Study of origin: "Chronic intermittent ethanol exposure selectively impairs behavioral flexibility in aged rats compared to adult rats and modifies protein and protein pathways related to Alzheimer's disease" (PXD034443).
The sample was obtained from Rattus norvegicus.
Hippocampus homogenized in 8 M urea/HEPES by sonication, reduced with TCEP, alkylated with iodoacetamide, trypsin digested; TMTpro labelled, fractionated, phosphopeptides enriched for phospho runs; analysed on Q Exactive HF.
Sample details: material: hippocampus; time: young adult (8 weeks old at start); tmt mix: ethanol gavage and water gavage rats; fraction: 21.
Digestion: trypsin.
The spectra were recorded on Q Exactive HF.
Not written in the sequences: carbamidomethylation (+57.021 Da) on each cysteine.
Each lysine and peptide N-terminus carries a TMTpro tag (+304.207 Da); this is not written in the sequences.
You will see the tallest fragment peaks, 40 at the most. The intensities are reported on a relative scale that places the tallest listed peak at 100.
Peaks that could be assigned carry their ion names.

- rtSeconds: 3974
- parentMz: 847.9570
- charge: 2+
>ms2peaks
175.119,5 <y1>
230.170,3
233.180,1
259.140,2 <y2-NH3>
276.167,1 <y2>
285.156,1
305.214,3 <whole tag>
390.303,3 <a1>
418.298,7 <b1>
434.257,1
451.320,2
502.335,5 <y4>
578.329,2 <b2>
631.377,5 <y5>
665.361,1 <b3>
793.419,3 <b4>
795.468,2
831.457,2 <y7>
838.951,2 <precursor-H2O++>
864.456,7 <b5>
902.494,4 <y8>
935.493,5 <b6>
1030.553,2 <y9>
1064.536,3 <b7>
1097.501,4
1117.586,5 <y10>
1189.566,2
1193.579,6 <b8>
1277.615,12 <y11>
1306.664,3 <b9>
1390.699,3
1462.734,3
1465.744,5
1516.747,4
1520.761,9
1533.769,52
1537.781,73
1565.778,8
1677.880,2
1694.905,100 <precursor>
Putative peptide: LCSQAAEELITR (99%)
Modified residues: only the fixed ones
Calculated mass: 1693.8994 Da
Mass error: +0.1 ppm
Share of listed intensity explained: 52%
Cleavages seen: 11 of 11
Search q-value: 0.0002
Precursor neutral mass: 1693.899 Da
Stretches of unproven order: none